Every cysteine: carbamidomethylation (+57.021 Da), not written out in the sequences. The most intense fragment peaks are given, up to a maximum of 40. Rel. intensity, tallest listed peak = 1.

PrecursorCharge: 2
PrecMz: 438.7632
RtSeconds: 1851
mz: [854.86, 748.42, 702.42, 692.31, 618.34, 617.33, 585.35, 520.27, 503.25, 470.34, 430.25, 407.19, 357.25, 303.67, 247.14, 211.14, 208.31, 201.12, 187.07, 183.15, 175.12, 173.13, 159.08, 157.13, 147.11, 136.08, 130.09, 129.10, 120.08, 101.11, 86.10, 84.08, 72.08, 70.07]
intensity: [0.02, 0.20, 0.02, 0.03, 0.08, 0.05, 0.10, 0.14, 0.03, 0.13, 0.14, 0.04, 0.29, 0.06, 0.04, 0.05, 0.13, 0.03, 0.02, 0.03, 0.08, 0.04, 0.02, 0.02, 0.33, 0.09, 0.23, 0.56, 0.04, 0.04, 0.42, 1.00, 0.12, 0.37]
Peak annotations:
mz,ion
84.08,Imm-K-NH3
129.10,y1-H2O
86.10,Imm-L/I
70.07,Imm-P
147.11,y1
357.25,y3
130.09,y1-NH3
748.42,y6
430.25,precursor-NH3(2+)
520.27,b4
470.34,y4
585.35,y5
136.08,Imm-Y
617.33,b5
211.14,int. LP
101.11,a1
407.19,b3
503.25,b4-NH3
183.15,int. LP-CO
Proposed sequence: KYDLPIK
Confidence: high
Molecular formula: C42H69N9O11 | Calculated monoisotopic mass: 875.5117 Da | Matched intensity: 85% | Observed mass: 875.512 Da

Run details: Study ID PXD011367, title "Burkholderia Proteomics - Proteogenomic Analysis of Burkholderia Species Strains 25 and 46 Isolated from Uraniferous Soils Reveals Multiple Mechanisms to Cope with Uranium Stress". Taxonomy: Burkholderia sp. H5.7(2011). Recorded for this sample: strain: SRS-46; genome: SAMN08567954; material: cells; treatment: untreated (no uranium); dose: 0 µM uranium; time: 1 day; medium: 4 M medium with 0.04% yeast extract. Peptides were produced with trypsin as the protease. The instrument in this experiment was Q Exactive.